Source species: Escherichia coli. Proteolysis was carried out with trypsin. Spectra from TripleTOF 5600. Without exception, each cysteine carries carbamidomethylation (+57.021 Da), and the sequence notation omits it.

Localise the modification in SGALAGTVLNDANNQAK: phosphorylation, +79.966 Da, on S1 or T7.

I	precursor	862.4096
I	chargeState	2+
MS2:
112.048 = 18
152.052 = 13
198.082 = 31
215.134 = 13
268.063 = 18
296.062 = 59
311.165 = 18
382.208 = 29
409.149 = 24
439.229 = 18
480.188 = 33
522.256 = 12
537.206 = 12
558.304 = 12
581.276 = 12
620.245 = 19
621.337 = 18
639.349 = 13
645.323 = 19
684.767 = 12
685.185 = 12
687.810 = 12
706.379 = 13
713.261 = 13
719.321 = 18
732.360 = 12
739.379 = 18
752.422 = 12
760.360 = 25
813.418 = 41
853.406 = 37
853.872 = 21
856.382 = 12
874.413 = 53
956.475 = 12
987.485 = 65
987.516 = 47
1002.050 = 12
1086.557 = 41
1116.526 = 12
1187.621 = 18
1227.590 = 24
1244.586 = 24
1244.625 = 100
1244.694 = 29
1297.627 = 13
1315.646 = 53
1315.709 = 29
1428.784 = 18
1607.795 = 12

A fit to b3 at 296.062, y12 at 1244.625 and y13 at 1315.646 is obtained with S1 and not with T7. Result: site S1, S[Phospho]GALAGTVLNDANNQAK.

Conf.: 0.99
Labelled peaks: 645.32 is y6 | 760.36 is y7 | 874.41 is y8 | 987.49 is y9 | 1086.56 is y10 | 1187.62 is y11 | 1244.63 is y12 | 1315.65 is y13 | 296.06 is b3 | 409.15 is b4 | 480.19 is b5 | 537.21 is b6 | 856.38 is y8-H2O | 1227.59 is y12-NH3 | 1297.63 is y13-H2O | 382.21 is b5-H3PO4 | 439.23 is b6-H3PO4 | 620.25 is b7-H2O | 639.35 is b8-H3PO4 | 719.32 is b8-H2O | 752.42 is b9-H3PO4 | 813.42 is p-H3PO4^2 | 853.41 is p-H2O^2